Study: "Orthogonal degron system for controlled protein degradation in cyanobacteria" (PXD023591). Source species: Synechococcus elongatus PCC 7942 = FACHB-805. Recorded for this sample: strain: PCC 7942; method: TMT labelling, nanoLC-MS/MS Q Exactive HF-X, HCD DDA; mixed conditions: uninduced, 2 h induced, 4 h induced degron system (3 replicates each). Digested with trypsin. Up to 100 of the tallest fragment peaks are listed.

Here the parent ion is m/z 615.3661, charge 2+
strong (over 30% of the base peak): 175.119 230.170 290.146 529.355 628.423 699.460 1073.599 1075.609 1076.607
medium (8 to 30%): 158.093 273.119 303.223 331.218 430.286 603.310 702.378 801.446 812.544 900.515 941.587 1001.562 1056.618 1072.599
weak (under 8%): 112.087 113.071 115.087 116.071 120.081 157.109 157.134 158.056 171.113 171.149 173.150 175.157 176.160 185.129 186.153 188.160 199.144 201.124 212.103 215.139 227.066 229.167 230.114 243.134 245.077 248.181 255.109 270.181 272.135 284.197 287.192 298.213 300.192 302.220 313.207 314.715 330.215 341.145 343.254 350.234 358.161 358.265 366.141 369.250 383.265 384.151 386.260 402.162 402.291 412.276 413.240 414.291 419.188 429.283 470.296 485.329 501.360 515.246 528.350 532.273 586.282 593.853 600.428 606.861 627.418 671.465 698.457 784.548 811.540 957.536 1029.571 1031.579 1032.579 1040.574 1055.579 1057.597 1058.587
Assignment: (tmt)-QLRALEDR, probability 99%
Modifications: a TMT 6/10/11-plex tag on the N-terminus | Precursor mass error: +7.0 ppm | Intensity explained: 30% | Taxon: Synechococcus elongatus | Neutral mass: 1228.718 Da | Stretches of unproven order: Q1-R3
Ions assigned:
y(1)	175.119
y(2)	290.146
intact tag	230.170
y(1)-NH3	158.093
y(2)-NH3	273.119
y(5)	603.310
immonium R-NH3	112.087
b(4)	698.457
y(3)-NH3	402.162
b(3)	627.418
y(3)	419.188
y(4)	532.273
y(4)-NH3	515.246
y(1)-H2O	157.109
y(5)-NH3	586.282
b(5)	811.540
LED internal	358.161
y(2)-H2O	272.135